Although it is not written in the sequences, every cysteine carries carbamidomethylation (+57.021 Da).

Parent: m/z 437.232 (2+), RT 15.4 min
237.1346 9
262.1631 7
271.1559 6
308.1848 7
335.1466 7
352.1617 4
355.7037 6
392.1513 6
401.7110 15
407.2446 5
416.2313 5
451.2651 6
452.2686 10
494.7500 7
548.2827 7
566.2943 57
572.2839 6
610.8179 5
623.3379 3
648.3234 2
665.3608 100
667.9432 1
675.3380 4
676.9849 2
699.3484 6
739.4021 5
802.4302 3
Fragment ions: int HV 237.1346; int HVD 352.1617; y6 2+ 401.7110; y3 451.2651; y4-H2O 548.2827; y4 566.2943; y5-NH3 648.3234; y5 665.3608; b6 699.3484; y6 802.4302
Peptide: AHVDYLR
Certainty: very high
Modified residues: none
Chemical formula: C39H60N12O11
Calculated mass: 872.4505 Da
Matched intensity: 69%
Cleavages seen: 5 of 6
Protein: MarR/EmrR-family transcriptional regulator (CCNA_00114, A0A0H3C604)
Location: 84-90
Species: Caulobacter vibrioides
Order taken from the database: Y5-L6

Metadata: Source organism: Caulobacter vibrioides NA1000. Digest: trypsin. Data acquired on timsTOF Pro.